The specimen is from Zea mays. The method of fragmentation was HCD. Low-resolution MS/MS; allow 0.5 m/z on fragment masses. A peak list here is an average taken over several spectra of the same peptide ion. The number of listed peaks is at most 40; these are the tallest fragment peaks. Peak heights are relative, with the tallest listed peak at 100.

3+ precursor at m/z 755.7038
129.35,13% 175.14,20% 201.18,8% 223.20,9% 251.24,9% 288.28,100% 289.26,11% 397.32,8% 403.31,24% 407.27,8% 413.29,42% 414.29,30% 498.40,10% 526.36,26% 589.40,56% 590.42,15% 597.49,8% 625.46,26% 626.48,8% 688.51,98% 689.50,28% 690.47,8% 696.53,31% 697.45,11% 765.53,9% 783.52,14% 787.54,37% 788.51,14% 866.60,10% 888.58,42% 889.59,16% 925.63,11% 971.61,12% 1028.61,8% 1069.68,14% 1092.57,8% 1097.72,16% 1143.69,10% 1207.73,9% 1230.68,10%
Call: FQHIVASTSSN[Deamidated]GM[Oxidation]TVVWDLR (very high)
Modifications: deamidation on N11 and oxidation on M13
Calculated mass: 2264.0896 Da
Cleavages seen: 16 of 19
Order not shown by the fragments: F1-H3, T8-S9
Annotation: 175.14: y1+, 288.28: y2+, 403.31: y3+, 589.40: y4+, 688.51: y5+, 787.54: y6+, 888.58: y7+, 1092.57: y9+, 1207.73: y10+, 413.29: b3+, 526.36: b4+, 625.46: b5+, 696.53: b6+, 783.52: b7+, 971.61: b9+, 1230.68: b12+, 765.53: b7-H2O+, 866.60: b8-H2O+, 498.40: a4+, 597.49: a5+, 590.42: y4+ iso1, 626.48: b5+ iso1, 697.45: b6+ iso1, 788.51: y6+ iso1, 889.59: y7+ iso1